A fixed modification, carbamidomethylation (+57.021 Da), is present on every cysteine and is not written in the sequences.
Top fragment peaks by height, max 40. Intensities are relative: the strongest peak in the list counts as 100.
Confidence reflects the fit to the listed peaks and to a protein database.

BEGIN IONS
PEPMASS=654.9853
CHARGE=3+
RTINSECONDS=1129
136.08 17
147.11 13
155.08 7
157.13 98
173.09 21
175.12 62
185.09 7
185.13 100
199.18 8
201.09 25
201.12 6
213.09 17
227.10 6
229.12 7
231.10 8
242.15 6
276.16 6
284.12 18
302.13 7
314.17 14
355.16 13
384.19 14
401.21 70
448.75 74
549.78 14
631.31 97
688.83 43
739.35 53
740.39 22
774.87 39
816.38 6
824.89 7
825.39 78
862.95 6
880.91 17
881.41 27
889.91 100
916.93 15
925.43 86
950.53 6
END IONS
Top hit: IAETATDYSDRPLEPQ[Deamidated]R
Chance of being right: 98%
Next best: n/a
Molecular formula: C83H131N23O32; Monoisotopic mass: 1961.9330 Da; Mass error: +0.5 ppm; Matched intensity: 93%; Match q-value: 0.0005; Protein: Peptidyl-prolyl cis-trans isomerase (ppiB, C7G6M5); Order taken from the database: S9-D10, P12-E14, P15-Q16
Ion assignments:
- y1, 175.12
- y3, 401.21
- y6, 740.39
- y7^2, 448.75
- y9^2, 549.78
- y10^2, 631.31
- y11^2, 688.83
- y12^2, 739.35
- y13^2, 774.87
- y14^2, 825.39
- y15^2, 889.91
- y16^2, 925.43
- b2, 185.13
- b3, 314.17
- y3-NH3, 384.19
- y14-H2O^2, 816.38
- y15-H2O^2, 880.91
- y16-NH3^2, 916.93
- a2, 157.13
- int(TA-H2O), 155.08
- int(TA), 173.09
- int(AE), 201.09
- int(ET-H2O), 213.09
- int(EP), 227.10
- int(ET), 231.10
- int(AET-H2O), 284.12
- int(AET), 302.13
- imm(Y), 136.08
- y15-H2O^2 iso1, 881.41

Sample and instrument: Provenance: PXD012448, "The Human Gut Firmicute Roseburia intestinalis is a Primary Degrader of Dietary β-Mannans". Origin (species): Roseburia intestinalis L1-82. Conditions of this sample: strain: L1-82; genome: PRJNA30005; medium: YCFA with 0.5% acetylated galactoglucomannan; time: mid-exponential phase. Enzyme: trypsin. Note that the data were acquired on Q Exactive with HCD fragmentation.